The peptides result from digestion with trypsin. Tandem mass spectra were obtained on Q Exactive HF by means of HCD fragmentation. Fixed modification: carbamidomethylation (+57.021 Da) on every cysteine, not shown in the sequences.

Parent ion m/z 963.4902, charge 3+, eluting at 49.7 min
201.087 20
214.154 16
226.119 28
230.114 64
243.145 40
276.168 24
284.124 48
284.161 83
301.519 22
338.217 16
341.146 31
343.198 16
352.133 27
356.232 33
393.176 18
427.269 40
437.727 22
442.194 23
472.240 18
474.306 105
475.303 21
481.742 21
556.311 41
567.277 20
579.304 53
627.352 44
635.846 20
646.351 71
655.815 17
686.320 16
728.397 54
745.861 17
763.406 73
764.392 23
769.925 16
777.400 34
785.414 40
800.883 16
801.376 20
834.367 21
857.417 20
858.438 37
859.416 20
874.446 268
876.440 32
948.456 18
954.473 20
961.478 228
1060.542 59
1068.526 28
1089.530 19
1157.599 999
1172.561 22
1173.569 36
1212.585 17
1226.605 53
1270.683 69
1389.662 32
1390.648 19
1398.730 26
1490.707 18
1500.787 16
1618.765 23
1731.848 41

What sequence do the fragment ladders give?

Precursor m/z 963.4902 at 3+ works out to 2887.449 Da neutral mass.

From a start of water plus a proton (19.018), the y ions read from the C-terminal end:
y2 276.168: +257.150 = possibly E + K, or R + T
y4 474.306: +198.138 = tentatively V + V
y6 646.351: +172.045 = possibly D + G
y7 777.400: +131.049 = M
y8 874.446: +97.046 = P
y9 961.478: +87.032 = S
y10 1060.542: +99.064 = V
y11 1157.599: +97.057 = P
y12 1270.683: +113.084 = L/I
y13 1398.730: +128.047 = Q
Taking the last y ion from MH+ leaves 1489.73 = a stretch of undetermined residues

b ions read from the N-terminal end; the starting point is a proton (1.007):
b2 243.145: +242.138 = possibly E + L/I, or K + N
b3 356.232: +113.087 = L/I
b4 427.269: +71.037 = A
b5 556.311: +129.042 = E
b6 627.352: +71.041 = A
b7 728.397: +101.045 = T
b8 785.414: +57.017 = G
b 1068.526: +283.112 = a stretch of undetermined residues
b 1226.605: +158.079 = possibly A + S, or G + T
b 1389.662: +163.057 = Y
b 1490.707: +101.045 = T
b 1618.765: +128.058 = Q
b 1731.848: +113.083 = L/I

That gives [242.138]LAEATG[283.112][158.079]YTQLPVSPM[172.045][198.138][257.150]; these steps do not settle the rest. Read L as L or I.

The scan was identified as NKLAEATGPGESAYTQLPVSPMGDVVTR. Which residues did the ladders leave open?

NK weighs 242.138, for the gap of 242.138.
PGE weighs 283.117, for the gap of 283.112.
SA weighs 158.069, for the gap of 158.079.
GD weighs 172.048, for the gap of 172.045.
VV weighs 198.137, for the gap of 198.138.
TR weighs 257.149, for the gap of 257.150.
The peptide's calculated mass is 2887.439 Da.

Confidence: 99%
Marked peaks:
  1157.60 y11
  874.45 y8
  961.48 y9
  474.31 y4
  284.16 PVS internal
  646.35 y6
  1270.68 y12
  230.11 TQ internal
  1060.54 y10
  728.40 b7
  579.30 y11 2+
  1226.61 b13
  284.12 PGE internal
  627.35 b6
  556.31 b5
  1731.85 b17
  243.15 b2
  427.27 b4
  785.41 b8
  858.44 y16-H2O 2+
  777.40 y7
  356.23 b3
  1389.66 b14
  341.15 GPGE internal
  226.12 b2-NH3
  1068.53 b11
  1398.73 y13
  276.17 y2
  1618.77 b16
  442.19 PGESA internal
  437.73 y8 2+
  857.42 y8-NH3
  201.09 AE internal
  801.38 b16-NH3 2+
  635.85 y12 2+
  393.18 YTQ internal
  472.24 y9-H2O 2+
  1490.71 b15
  745.86 b15 2+
  338.22 b3-H2O
  800.88 b16-H2O 2+
  343.20 TQL internal
  686.32 b14-H2O 2+